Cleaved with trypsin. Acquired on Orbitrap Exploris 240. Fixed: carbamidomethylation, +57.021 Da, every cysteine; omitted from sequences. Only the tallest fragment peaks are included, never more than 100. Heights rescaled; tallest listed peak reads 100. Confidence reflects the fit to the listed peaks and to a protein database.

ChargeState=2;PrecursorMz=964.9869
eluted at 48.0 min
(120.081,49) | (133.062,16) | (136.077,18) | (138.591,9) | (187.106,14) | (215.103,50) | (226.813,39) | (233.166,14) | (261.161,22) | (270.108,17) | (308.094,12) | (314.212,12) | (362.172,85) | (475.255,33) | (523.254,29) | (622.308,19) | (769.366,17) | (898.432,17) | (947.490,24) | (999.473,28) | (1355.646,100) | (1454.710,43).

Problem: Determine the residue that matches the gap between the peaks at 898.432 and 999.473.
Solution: The interval measures 101.041 and matches threonine (T), residue mass 101.048.

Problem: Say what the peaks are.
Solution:
immonium F 120.081
a2 187.106
b2 215.103
int FI-CO 233.166
int FI 261.161
b3 362.172
b4 475.255
y4 523.254
y7 898.432
y8 999.473
y12 1355.646
y13 1454.710

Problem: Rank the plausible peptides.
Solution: DVFIVGADITEFVDNFK
Conf.: 99%
Could also be: none found

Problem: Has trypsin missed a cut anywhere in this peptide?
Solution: None.

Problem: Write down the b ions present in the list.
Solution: b2, b3 and b4.

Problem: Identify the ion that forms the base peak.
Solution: Ion: y12. m/z: 1355.646. Corresponds to the last 12 residues (GADITEFVDNFK), charge 1+.

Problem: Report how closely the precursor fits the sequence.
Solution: We calculate m/z 964.9856, so the error is +1.3 ppm.